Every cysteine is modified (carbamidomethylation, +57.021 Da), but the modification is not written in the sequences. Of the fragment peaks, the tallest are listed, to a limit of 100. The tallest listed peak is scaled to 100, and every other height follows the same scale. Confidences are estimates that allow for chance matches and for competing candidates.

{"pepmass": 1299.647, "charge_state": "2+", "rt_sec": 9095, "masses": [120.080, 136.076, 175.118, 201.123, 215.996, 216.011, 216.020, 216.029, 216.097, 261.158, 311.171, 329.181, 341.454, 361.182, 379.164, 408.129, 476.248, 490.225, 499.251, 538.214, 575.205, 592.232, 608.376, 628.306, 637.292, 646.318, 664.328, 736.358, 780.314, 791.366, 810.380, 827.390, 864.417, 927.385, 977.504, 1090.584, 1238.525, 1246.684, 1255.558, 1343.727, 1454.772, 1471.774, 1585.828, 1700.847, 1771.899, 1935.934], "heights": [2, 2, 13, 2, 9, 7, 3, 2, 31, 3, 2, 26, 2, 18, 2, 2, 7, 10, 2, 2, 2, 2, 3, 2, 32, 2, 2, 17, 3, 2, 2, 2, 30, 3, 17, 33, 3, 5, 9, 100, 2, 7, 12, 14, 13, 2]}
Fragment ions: y12+ 1343.73 | y9+ 1090.58 | y5+ 637.29 | y7+ 864.42 | b3+ 329.18 | y3+ 361.18 | y8+ 977.50 | y6+ 736.36 | y15+ 1700.85 | y1+ 175.12 | y16+ 1771.90 | y14+ 1585.83 | y4+ 490.23 | b11+ 1255.56 | b4+ 476.25 | y13+ 1471.77 | y11+ 1246.68 | int PGVLIQ 608.38 | b11-NH3+ 1238.53 | b6+ 664.33 | y13-NH3+ 1454.77 | immonium Y 136.08 | b7+ 827.39 | b3-H2O+ 311.17 | b6-H2O+ 646.32 | immonium F 120.08
Possible sequences:
#1 TQVFSTYADNQPGVLIQVFEGER (confidence 0.99)
Modifications: none; Elemental formula: C116H176N30O38; Theoretical neutral mass: 2597.2762 Da; Matched intensity: 82%; Bond coverage: 17 of 22; Measured neutral mass: 2597.279 Da; Order taken from the database: T1-V3, S5-T6, G13-V14, G21-E22

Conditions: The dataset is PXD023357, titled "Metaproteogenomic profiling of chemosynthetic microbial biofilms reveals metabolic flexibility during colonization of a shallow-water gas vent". Recorded for this sample: organism: microbial mat metagenome (Epsilon- and Gammaproteobacteria); material: filamentous microbial biofilm; setting: shallow-water marine gas vent, about 3 m depth; extract: total protein, Laemmli buffer and urea, in-gel trypsin digest; method: label-free nanoLC-MS/MS, C18, Q Exactive HF, data-dependent acquisition. Proteins were subjected to digestion with trypsin.